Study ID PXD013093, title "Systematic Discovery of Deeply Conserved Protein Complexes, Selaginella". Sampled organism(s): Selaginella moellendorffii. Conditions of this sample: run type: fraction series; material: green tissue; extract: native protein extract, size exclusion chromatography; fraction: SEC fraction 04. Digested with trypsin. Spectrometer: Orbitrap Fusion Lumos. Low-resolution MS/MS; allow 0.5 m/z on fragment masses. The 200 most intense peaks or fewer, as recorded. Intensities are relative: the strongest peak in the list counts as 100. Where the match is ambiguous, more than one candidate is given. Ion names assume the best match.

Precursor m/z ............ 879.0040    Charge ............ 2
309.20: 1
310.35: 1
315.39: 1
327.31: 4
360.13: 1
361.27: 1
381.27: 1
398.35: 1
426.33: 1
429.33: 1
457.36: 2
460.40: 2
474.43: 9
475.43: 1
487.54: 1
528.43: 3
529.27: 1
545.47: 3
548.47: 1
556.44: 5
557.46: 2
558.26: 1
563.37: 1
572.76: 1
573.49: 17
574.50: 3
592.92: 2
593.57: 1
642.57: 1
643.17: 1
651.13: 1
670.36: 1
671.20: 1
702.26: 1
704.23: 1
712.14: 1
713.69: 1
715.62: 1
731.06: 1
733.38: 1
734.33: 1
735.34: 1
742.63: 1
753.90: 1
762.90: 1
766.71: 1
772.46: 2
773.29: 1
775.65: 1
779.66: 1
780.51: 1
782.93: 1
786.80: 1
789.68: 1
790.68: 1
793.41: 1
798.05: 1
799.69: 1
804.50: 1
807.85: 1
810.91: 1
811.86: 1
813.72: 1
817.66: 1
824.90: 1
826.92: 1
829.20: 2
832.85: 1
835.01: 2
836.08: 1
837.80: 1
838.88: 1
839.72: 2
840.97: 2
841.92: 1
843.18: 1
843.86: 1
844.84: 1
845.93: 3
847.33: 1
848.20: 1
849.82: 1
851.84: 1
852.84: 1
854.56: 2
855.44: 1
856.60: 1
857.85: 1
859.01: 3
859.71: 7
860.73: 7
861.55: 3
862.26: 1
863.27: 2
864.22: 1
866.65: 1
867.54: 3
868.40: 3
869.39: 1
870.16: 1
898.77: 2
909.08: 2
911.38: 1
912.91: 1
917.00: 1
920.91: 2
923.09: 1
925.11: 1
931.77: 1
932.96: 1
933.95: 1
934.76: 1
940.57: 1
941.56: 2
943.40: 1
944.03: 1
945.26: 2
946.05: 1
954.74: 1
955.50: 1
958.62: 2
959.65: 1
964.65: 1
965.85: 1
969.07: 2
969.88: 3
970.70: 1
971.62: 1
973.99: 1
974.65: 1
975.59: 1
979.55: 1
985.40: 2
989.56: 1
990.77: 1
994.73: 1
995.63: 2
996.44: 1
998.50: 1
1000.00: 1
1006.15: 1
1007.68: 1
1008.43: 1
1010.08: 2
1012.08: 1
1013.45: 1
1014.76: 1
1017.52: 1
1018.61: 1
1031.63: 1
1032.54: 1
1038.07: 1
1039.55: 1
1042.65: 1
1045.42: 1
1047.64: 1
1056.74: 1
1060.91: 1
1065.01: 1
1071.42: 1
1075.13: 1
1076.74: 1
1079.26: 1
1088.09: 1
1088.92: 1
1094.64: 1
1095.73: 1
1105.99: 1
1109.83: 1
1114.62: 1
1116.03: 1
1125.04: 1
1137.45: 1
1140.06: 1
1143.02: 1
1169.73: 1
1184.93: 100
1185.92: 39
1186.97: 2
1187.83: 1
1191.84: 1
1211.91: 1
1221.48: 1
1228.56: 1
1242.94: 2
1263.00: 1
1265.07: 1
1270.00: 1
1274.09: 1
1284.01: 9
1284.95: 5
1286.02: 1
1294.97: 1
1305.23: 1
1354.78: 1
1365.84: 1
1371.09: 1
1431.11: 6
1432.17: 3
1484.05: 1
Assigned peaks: 859.71 y7 | 958.62 y8 +V | 1184.93 y10 +PE | 1284.01 y11 +V | 1431.11 y12 +F | 327.31 b3 +NVL | 474.43 b4 +F | 573.49 b5 +V | 556.44 b5-NH3 | 545.47 a5 | 475.43 b4 13C | 557.46 b5-NH3 13C | 574.50 b5 13C | 959.65 y8 13C | 1185.92 y10 13C | 1284.95 y11 13C | 1432.17 y12 13C
Leading candidate: NVLFVPEVPFEVLVR
Probability: 0.99
PTMs: none
Elemental formula: C85H133N19O21
Calculated monoisotopic mass: 1755.9923 Da
Precursor error: +0.6 ppm
Observed mass: 1755.993 Da